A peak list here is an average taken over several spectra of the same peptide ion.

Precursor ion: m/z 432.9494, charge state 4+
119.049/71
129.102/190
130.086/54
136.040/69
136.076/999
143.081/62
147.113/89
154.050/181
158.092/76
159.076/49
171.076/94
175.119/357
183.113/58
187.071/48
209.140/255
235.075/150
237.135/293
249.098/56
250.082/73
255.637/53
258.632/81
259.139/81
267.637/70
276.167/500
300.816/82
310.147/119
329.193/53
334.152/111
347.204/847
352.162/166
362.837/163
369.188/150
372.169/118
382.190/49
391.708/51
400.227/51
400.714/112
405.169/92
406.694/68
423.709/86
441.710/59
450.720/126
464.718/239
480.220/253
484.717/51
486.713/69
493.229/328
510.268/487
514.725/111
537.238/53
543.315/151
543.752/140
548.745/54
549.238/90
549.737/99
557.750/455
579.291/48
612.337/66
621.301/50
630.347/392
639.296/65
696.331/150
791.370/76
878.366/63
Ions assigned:
- 175.12: y1
- 276.17: y2
- 347.20: y3
- 510.27: y4
- 255.64: y4^2
- 696.33: y6
- 237.14: b2
- 352.16: b3
- 480.22: b4
- 579.29: b5
- 158.09: y1-NH3
- 259.14: y2-NH3
- 329.19: y3-H2O
- 621.30: y5-H2O
- 334.15: b3-H2O
- 209.14: a2
- 159.08: int GE-CO
- 187.07: int GE
- 136.08: immonium Y
Sequence: HVDQVM[+57.0215]EHGEYATR
Estimated probability: 0.70
Alternative assignments: HVDQVMEH[+57.0215]GEYATR (prob. 0.20); HVDQVME[+57.0215]HGEYATR (prob. 0.05)
Localization is not certain.

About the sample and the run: Material from Escherichia coli was analysed. Frag. method: HCD.